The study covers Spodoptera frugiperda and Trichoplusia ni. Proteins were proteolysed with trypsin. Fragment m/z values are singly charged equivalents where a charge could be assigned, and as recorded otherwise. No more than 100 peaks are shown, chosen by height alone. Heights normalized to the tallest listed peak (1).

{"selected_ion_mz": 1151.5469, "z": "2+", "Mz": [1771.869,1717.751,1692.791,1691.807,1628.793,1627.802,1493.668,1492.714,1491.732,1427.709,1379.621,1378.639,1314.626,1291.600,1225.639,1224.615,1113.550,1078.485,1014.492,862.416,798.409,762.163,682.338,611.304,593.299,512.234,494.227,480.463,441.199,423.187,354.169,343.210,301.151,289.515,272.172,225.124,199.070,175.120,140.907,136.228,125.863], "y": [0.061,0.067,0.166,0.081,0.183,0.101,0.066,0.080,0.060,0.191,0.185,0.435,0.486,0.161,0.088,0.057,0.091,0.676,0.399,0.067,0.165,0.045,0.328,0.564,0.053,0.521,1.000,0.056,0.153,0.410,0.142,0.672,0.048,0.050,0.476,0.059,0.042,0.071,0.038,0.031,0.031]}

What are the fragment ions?
  175.120 y1
  272.172 y2
  343.210 y3
  862.416 y8
  1078.485 y10
  1291.600 y12
  1378.639 y13
  1491.732 y14
  1691.807 y16
  225.124 b2
  354.169 b3
  441.199 b4
  512.234 b5
  611.304 b6
  682.338 b7
  1224.615 b12
  798.409 y8-CH4SO
  1014.492 y10-CH4SO
  1314.626 y13-CH4SO
  1427.709 y14-CH4SO
  1627.802 y16-CH4SO
  423.187 b4-H2O
  494.227 b5-H2O
  593.299 b6-H2O
  301.151 int(SNV)
  1628.793 y16-CH4SO isotope

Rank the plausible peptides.
  (-17.03)-QLESAVAEISNVSEGEM(+15.99)SVAPR, very strong

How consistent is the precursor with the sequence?
A theoretical m/z of 1151.5470 puts the error at -0.1 ppm.

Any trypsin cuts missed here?
None present.